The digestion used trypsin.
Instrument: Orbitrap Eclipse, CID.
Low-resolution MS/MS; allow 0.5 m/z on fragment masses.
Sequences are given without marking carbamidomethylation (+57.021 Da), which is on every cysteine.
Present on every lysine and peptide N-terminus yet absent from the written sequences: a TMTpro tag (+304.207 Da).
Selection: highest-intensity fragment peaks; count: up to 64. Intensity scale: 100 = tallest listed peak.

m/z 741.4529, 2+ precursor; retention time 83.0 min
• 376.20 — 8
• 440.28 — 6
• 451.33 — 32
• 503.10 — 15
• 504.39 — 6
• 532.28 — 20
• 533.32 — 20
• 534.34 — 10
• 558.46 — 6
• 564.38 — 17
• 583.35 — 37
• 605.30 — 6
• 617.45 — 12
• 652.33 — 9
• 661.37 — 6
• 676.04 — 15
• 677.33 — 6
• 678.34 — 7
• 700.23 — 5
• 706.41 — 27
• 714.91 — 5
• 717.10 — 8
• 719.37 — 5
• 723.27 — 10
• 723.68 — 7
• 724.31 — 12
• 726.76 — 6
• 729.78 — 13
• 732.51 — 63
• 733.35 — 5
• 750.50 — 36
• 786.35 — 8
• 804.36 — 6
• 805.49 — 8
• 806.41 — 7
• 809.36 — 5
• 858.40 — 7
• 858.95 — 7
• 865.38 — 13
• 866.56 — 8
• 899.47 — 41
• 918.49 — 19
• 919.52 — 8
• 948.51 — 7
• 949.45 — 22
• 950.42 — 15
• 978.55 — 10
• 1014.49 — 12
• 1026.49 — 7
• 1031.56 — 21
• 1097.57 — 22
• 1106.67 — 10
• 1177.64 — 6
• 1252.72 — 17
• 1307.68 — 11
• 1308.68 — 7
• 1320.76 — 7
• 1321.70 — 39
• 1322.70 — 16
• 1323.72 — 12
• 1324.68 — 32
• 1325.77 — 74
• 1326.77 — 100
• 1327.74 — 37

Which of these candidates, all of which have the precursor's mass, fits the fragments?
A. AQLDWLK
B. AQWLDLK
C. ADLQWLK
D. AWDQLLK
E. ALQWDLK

AQLDWLK, option A.

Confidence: firm, 99%
Fragment annotation: 451.33 y1, 564.38 y2, 750.50 y3, 865.38 y4, 978.55 y5, 1106.67 y6, 376.20 b1, 504.39 b2, 617.45 b3, 918.49 b5, 1031.56 b6, 1014.49 b6-NH3, 866.56 y4 13C, 919.52 b5 13C